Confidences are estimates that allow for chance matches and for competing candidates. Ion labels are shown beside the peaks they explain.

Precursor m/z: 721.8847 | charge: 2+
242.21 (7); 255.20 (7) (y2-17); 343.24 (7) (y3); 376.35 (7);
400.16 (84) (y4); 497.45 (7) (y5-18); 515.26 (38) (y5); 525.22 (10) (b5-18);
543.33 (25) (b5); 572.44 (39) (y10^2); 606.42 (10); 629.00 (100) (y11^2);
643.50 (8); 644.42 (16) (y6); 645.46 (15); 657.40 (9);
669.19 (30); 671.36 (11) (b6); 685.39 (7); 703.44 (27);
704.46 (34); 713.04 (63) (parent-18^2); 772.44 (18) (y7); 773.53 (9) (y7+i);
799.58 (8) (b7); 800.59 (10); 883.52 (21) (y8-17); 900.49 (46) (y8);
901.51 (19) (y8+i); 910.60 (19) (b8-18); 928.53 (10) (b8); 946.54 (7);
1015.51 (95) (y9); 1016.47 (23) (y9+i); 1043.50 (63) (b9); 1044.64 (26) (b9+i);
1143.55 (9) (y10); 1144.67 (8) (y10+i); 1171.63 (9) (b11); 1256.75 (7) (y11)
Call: SVLKDQKEN[Deamidated]GAPR, probability 0.99
Calculated monoisotopic mass: 1441.7525 Da; Intensity explained: 82%; Bonds covered: 10 of 12; Precursor neutral mass: 1441.755 Da; Residues the ladder does not order: S1-V2, P12-R13

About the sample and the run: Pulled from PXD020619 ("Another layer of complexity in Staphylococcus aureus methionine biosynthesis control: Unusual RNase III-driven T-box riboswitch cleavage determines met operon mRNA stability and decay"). organism=Staphylococcus aureus subsp. aureus str. Newman. Sample conditions: strain: Newman; material: cells; medium: chemically defined medium without methionine; treatment: methionine addition after methionine deprivation; dose: 10 mM methionine; time: 60 min after methionine addition; method: Orbitrap Elite, label-free. Protease for the digest: trypsin. Fragmentation: CID. Fragment m/z values are accurate only to about 0.5.